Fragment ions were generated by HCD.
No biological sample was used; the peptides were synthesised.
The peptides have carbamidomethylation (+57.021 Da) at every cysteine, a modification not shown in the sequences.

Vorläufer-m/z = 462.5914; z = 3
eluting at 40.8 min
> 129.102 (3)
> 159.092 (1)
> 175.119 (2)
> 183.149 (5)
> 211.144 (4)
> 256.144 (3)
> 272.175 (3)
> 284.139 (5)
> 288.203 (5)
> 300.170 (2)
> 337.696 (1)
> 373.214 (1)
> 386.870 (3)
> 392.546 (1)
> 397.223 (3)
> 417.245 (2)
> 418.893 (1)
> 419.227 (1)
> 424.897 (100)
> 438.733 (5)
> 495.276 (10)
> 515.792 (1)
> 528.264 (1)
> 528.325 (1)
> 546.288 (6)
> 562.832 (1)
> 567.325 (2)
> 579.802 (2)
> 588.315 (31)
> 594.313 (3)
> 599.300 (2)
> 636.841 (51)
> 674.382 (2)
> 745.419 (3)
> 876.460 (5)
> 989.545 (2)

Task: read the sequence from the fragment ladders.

Precursor m/z = 462.5914, charge = 3+, neutral mass = 1384.752 Da.

With water plus a proton (19.018) as the starting point, the y ladder from the C-terminus reads:
y1 175.119: +156.101 = R
y2 288.203: +113.084 = L/I
y3 417.245: +129.042 = E
y4 546.288: +129.043 = E
y5 674.382: +128.094 = K
y6 745.419: +71.037 = A
y7 876.460: +131.041 = M
y8 989.545: +113.085 = L/I
What is left from the last y ion to MH+: 396.21 = a gap of unknown composition

Beginning at a proton (1.007), read the b ions from the N-terminus:
b2 211.144: +210.137 = a gap (could be L/I + P, in either order)
b3 397.223: +186.079 = W

Together the steps give [gap 210.137]WLMAKEELR, with each open stretch written as its mass. Each L may be isoleucine.

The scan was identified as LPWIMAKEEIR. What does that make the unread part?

The gap of 210.137 is LP, calculated 210.137.
The peptide's calculated mass is 1384.754 Da.

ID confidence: 99%
Ions assigned: y10+++ (424.897) | y10++ (636.841) | y9++ (588.315) | y8++ (495.276) | y4 (546.288) | a2 (183.149) | y7 (876.460) | int PW (284.139) | y7++ (438.733) | y2 (288.203) | b2 (211.144) | b3 (397.223) | y6 (745.419) | int WI-CO (272.175) | int PW-CO (256.144) | y8 (989.545) | y5 (674.382) | y3 (417.245) | y9-NH3++ (579.802) | int PWIMA (599.300) | int WI (300.170) | y1 (175.119) | y9+++ (392.546) | immonium W (159.092) | y5++ (337.696) | y6++ (373.214) | int PWIM (528.264)